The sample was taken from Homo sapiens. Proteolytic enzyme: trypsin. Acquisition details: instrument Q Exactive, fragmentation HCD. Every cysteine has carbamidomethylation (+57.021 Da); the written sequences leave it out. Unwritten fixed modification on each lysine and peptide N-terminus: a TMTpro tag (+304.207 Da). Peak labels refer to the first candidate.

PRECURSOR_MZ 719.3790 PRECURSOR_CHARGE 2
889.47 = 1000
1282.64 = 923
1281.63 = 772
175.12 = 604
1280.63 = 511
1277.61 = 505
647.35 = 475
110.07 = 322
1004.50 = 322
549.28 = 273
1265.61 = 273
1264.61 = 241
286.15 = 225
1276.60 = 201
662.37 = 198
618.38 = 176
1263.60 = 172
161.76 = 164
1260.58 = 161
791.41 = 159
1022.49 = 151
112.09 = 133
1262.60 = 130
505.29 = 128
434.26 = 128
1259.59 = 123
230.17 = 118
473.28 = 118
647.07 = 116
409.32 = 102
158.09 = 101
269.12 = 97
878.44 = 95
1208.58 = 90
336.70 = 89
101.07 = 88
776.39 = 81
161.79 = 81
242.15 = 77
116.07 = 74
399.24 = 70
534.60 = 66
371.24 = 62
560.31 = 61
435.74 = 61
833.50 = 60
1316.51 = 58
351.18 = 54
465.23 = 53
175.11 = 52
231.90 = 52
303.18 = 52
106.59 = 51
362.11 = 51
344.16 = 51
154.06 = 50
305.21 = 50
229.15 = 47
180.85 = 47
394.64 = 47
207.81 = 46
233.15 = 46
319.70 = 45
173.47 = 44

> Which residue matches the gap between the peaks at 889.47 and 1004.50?
A gap of 115.03 fits aspartate (D), residue mass 115.03.

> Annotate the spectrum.
101.07: immonium Q | 112.09: immonium R-NH3 | 158.09: y1-NH3 | 175.12: y1 | 286.15: y2-NH3 | 303.18: y2 | 305.21: whole tag | 399.24: y3-NH3 | 434.26: b1 | 473.28: y4 | 549.28: b2 | 560.31: y5 | 647.35: y6 | 662.37: b3 | 776.39: y7 | 791.41: b4 | 878.44: b5 | 889.47: y8 | 1004.50: y9 | 1022.49: b7

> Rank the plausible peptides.
EDLESSGLQR - 99%

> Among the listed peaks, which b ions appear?
b1, b2, b3, b4, b5 and b7.

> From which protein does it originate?
Jupiter microtubule associated homolog 1 (JPT1, Q9UK76), residues 75 to 84.

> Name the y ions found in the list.
y1, y2, y4, y5, y6, y7, y8 and y9.

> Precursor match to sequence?
Calculation gives m/z 719.3789, hence an error of +0.2 ppm.